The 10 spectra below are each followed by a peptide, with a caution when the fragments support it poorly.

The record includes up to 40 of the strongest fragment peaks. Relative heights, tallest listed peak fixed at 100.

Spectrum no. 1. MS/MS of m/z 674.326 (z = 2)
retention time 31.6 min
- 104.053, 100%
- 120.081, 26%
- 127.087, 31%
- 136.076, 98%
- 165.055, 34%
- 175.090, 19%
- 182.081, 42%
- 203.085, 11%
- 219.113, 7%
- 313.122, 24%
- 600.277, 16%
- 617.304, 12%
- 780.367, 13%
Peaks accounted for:
mz,ion
182.081,y1
313.122,y2
219.113,b2
617.304,b6
780.367,b7
600.277,b6-NH3
175.090,int(AM-CO)
203.085,int(AM)
104.053,immonium M
120.081,immonium F
136.076,immonium Y
Putative peptide: FAANNVYLAAMY, probability 0.90
Modifications: none
Chemical formula: C63H90N14O17S
Theoretical neutral mass: 1346.6329 Da
Cleavages seen: 5 of 11
Cleavage: one end was not made by the enzyme

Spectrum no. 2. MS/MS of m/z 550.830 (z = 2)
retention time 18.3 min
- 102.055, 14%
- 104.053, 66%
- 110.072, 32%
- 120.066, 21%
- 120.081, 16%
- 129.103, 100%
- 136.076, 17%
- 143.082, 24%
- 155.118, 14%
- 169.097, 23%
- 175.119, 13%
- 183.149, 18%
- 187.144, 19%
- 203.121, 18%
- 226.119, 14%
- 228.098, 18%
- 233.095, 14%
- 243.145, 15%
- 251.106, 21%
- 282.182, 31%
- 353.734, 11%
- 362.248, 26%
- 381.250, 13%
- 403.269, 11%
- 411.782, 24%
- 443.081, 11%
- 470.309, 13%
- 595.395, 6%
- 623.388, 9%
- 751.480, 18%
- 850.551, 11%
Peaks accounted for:
mz,ion
120.066,y1
251.106,y2
470.309,b4
751.480,b7
850.551,b8
102.055,y1-H2O
233.095,y2-H2O
282.182,int(PAI)
381.250,int(PAIV)
104.053,immonium M
Putative peptide: KVNKPAIVMT, probability 0.90
Modifications: none
Chemical formula: C49H89N13O13S
Theoretical neutral mass: 1099.6424 Da
Cleavages seen: 4 of 9
Cleavage: one end was not made by the enzyme

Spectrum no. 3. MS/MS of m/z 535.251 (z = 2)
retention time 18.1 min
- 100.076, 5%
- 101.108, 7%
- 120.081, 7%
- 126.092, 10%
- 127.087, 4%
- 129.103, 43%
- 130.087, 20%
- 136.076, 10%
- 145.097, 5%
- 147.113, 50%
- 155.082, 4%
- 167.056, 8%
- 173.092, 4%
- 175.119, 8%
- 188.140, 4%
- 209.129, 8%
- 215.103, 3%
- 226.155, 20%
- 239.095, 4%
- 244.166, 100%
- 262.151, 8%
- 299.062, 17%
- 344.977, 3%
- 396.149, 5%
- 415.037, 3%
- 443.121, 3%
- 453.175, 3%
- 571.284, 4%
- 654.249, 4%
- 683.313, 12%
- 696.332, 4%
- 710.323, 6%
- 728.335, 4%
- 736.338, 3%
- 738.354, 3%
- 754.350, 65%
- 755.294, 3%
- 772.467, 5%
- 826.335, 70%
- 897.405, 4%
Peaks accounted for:
mz,ion
147.113,y1
244.166,y2
696.332,y6
897.405,y8
173.092,b2
826.335,b8
129.103,y1-H2O
130.087,y1-NH3
226.155,y2-H2O
155.082,b2-H2O
145.097,a2
453.175,int(PAFD(+21.98))
101.108,immonium K
120.081,immonium F
Putative peptide: ATSNPAFDPK with a sodium ion in place of a proton (+21.982 Da); the site is not settled, probability 0.30

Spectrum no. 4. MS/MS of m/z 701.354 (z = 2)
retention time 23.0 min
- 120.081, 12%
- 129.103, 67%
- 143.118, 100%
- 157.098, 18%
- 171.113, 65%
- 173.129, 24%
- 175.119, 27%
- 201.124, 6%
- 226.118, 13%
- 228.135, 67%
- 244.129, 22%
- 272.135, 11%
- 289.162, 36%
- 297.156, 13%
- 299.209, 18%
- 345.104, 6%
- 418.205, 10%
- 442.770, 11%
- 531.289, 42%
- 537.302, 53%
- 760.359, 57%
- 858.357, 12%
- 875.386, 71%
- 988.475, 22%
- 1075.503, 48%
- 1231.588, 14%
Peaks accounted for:
mz,ion
175.119,y1
289.162,y2
418.205,y3
531.289,y4
760.359,y6
875.386,y7
988.475,y8
1075.503,y9
1231.588,y11
171.113,b2
228.135,b3
272.135,y2-NH3
858.357,y7-NH3
143.118,a2
129.103,int(VG-CO)
157.098,int(VG)
173.129,int(SL-CO)
201.124,int(SL)
226.118,int(GVS-H2O)
244.129,int(GVS)
345.104,int(N(+0.98)ND)
Putative peptide: AVGVSLN(+0.98)NDLENR, probability 0.98
Modifications: deamidation on N7
Chemical formula: C57H96N18O23
Theoretical neutral mass: 1400.6896 Da
Cleavages seen: 10 of 12

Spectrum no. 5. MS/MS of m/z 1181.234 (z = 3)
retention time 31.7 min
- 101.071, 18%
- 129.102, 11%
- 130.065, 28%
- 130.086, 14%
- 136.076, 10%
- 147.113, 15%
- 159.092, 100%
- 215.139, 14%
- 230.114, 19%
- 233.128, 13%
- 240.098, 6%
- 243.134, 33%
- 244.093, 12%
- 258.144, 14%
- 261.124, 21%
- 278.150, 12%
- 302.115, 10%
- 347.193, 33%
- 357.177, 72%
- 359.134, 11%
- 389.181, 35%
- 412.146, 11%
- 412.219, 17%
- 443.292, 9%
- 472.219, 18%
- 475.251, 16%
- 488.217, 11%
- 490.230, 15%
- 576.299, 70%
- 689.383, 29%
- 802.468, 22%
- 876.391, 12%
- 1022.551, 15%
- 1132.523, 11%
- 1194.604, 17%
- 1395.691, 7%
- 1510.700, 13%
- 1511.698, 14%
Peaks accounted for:
mz,ion
147.113,y1
347.193,y3
475.251,y4
576.299,y5
689.383,y6
802.468,y7
1022.551,y9
1194.604,y11
1510.700,y14
243.134,b2
357.177,b3
488.217,b4
876.391,b7
129.102,y1-H2O
130.086,y1-NH3
258.144,y2-H2O
215.139,a2
230.114,int(QT)
233.128,int(PY-CO)
244.093,int(EN)
261.124,int(PY)
302.115,int(DW)
359.134,int(GDW)
389.181,int(PYQ)
472.219,int(GDWL)
490.230,int(PYQT)
101.071,immonium Q
136.076,immonium Y
159.092,immonium W
1511.698,y14 M+1
Putative peptide: IENMPYQTTLQQGDWLIDSNGN(+0.98)GYLITQAEK, probability 0.85
Modifications: deamidation on N22
Chemical formula: C155H237N39O54S
Theoretical neutral mass: 3540.6719 Da
Cleavages seen: 13 of 30

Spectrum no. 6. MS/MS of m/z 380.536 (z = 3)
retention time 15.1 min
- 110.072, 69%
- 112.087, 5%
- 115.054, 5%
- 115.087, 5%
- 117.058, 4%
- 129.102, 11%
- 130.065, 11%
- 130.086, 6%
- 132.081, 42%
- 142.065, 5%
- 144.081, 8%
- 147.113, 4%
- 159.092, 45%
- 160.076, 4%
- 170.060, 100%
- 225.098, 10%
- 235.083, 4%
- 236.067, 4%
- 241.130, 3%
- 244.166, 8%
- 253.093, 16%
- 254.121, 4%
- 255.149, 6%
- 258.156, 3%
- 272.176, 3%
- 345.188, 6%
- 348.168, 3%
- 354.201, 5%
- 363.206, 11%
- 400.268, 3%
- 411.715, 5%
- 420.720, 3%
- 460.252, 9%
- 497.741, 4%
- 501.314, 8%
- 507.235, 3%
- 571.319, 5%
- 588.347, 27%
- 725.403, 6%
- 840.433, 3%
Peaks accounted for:
mz,ion
147.113,y1
244.166,y2
400.268,y3
501.314,y4
588.347,y5
725.403,y6
363.206,y6 2+
840.433,y7
420.720,y7 2+
129.102,y1-H2O
130.086,y1-NH3
571.319,y5-NH3
354.201,y6-H2O 2+
411.715,y7-H2O 2+
272.176,a2
225.098,int(HS)
253.093,int(DH)
258.156,int(TR)
345.188,int(STR)
110.072,immonium H
112.087,immonium R-NH3
159.092,immonium W
Putative peptide: WIDHSTRPK, probability 0.99
Modifications: none
Chemical formula: C51H78N16O14
Theoretical neutral mass: 1138.5883 Da
Cleavages seen: 7 of 8
Cleavage: one end was not made by the enzyme

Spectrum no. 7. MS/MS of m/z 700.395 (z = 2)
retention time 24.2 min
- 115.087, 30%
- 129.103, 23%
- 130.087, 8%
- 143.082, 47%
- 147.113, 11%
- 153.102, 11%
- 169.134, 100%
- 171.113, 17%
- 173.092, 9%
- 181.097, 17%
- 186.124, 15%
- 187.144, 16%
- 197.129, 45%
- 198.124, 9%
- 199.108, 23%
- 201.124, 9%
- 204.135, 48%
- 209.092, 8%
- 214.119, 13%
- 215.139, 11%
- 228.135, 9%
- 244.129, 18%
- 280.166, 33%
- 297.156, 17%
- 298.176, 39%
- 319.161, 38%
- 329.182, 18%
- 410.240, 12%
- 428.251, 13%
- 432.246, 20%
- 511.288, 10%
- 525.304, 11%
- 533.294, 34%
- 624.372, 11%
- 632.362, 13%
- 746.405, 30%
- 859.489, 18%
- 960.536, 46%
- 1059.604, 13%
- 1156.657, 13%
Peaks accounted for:
mz,ion
147.113,y1
204.135,y2
319.161,y3
432.246,y4
533.294,y5
632.362,y6
746.405,y7
859.489,y8
960.536,y9
1059.604,y10
1156.657,y11
143.082,b2
244.129,b3
129.103,y1-H2O
130.087,y1-NH3
186.124,y2-H2O
115.087,a2
169.134,int(PV-CO)
171.113,int(TP-CO)
173.092,int(AT)
181.097,int(TP-H2O)
187.144,int(TI-CO)
197.129,int(PV)
199.108,int(TP)
201.124,int(VT)
214.119,int(NV)
215.139,int(TI)
228.135,int(IN)
280.166,int(TPV-H2O)
298.176,int(TPV)
329.182,int(TIN)
428.251,int(VTIN)
525.304,int(PVTIN)
624.372,int(PVTINV)
Putative peptide: AATPVTINVTIN(+0.98)GK, probability 0.99
Modifications: deamidation on N12
Chemical formula: C61H106N16O21
Theoretical neutral mass: 1398.7718 Da
Cleavages seen: 12 of 13

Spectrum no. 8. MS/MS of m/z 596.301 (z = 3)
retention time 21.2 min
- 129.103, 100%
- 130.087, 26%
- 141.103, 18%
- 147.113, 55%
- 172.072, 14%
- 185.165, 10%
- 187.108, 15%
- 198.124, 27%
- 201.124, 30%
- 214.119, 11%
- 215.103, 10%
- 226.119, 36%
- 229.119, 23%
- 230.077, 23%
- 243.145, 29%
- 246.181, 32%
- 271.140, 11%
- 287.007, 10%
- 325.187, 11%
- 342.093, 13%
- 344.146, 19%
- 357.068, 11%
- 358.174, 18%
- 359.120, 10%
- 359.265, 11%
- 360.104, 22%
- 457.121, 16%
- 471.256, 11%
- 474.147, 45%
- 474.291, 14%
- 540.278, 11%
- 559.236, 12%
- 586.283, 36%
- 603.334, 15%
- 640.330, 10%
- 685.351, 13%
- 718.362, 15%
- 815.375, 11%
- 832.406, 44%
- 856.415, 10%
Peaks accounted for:
mz,ion
147.113,y1
246.181,y2
359.265,y3
474.291,y4
603.334,y5
718.362,y6
832.406,y7
243.145,b2
358.174,b3
471.256,b4
586.283,b5
685.351,b6
856.415,b8
129.103,y1-H2O
130.087,y1-NH3
815.375,y7-NH3
226.119,b2-NH3
172.072,int(NG)
187.108,int(DV-CO)
201.124,int(DL-CO)
214.119,int(VN)
215.103,int(DV)
229.119,int(DL)
230.077,int(ND)
271.140,int(VNG)
342.093,int(DED-H2O)
344.146,int(DLD)
359.120,int(NDE)
360.104,int(DED)
474.147,int(NDED)
Putative peptide: (+57.02)-GKDLDVNGVNDEDLVK, probability 0.75

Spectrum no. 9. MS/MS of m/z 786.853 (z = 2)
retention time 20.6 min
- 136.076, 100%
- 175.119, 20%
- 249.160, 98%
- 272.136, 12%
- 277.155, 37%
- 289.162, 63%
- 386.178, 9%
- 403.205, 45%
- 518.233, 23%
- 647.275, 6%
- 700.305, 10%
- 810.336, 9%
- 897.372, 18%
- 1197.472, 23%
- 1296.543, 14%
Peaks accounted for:
mz,ion
175.119,y1
289.162,y2
403.205,y3
518.233,y4
647.275,y5
810.336,y6
897.372,y7
1197.472,y10
1296.543,y11
277.155,b2
272.136,y2-NH3
386.178,y3-NH3
249.160,a2
136.076,immonium Y
Putative peptide: YLVGNESYEN(+0.98)NNR, probability 0.50; or YLVGNESYENN(+0.98)NR, probability 0.45
Positional isomers that this scan does not fully resolve.

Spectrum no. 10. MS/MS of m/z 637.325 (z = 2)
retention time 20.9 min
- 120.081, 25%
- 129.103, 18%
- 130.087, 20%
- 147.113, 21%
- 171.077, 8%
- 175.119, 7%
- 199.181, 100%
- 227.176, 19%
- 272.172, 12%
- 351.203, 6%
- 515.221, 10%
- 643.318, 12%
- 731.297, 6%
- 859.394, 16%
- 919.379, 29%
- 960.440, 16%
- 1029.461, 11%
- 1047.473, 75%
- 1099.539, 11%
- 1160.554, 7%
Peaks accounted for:
mz,ion
147.113,y1
351.203,y3
859.394,y8
960.440,y9
1047.473,y10
1160.554,y11
227.176,b2
129.103,y1-H2O
130.087,y1-NH3
1029.461,y10-H2O
199.181,a2
120.081,immonium F
Putative peptide: LISTSEAQAGFK plus a sodium ion in place of a proton (+21.982 Da), site not determined, probability 0.90

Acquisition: Proteins were cut into peptides with trypsin. Spectra were acquired on Q Exactive.